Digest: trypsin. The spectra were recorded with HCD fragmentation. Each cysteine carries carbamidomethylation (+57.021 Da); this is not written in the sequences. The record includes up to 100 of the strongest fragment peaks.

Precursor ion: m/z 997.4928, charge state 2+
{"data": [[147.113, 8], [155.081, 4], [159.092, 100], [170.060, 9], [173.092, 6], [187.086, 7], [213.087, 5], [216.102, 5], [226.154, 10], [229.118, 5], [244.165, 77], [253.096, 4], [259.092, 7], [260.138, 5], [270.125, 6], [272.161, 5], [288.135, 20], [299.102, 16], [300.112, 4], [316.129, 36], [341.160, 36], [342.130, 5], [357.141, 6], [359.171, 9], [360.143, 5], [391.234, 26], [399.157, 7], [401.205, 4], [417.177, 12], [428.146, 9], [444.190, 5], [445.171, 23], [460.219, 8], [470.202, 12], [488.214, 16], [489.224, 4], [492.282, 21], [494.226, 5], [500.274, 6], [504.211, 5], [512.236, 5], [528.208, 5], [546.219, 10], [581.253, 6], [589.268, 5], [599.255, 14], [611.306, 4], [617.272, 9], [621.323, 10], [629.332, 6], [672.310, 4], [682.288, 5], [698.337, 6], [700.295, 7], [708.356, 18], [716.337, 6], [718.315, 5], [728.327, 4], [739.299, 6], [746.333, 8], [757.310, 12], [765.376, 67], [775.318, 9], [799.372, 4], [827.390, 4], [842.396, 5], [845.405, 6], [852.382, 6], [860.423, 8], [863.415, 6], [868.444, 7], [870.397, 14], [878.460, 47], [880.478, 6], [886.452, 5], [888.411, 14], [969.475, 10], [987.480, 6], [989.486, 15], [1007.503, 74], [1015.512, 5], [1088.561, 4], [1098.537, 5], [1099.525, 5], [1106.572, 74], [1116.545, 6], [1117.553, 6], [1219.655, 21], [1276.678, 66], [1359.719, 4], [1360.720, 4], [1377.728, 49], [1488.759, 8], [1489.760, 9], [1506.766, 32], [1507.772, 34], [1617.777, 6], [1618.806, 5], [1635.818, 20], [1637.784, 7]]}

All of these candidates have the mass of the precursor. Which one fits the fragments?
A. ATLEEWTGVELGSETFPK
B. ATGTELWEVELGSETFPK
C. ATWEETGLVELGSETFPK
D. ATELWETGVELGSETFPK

(C)
The matched b and y ions number 13 for A, 13 for B, 21 for C and 13 for D.

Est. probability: 99%
Identified fragments:
159.092: imm. W
244.165: y2
1007.503: y9
1106.572: y10
765.376: y7
1276.678: y12
1377.728: y13
878.460: y8
341.160: b3-H2O
316.129: int. WE
1507.772: y14 iso1
1506.766: y14
391.234: y3
445.171: int. WEE
492.282: y4
1219.655: y11
288.135: int. TW
1635.818: y15
708.356: y6
488.214: b4
989.486: y9-H2O
870.397: b8-H2O
888.411: b8
757.310: b7-H2O
417.177: int. TWE
470.202: b4-H2O
546.219: int. TWEE
969.475: b9-H2O
226.154: y2-H2O
621.323: y5
775.318: b7
1489.760: y14-H2O iso1
359.171: b3
460.219: a4
147.113: y1
1488.759: y14-H2O
700.295: b6-H2O
259.092: int. EE
987.480: b9
270.125: int. TW-H2O
173.092: b2
260.138: int. TW-CO
360.143: int. EET
229.118: int. VE
342.130: int. EET-H2O
272.161: int. TGL
401.205: int. ETGL
1360.720: y13-H2O iso1
1359.719: y13-H2O
1088.561: y10-H2O
155.081: b2-H2O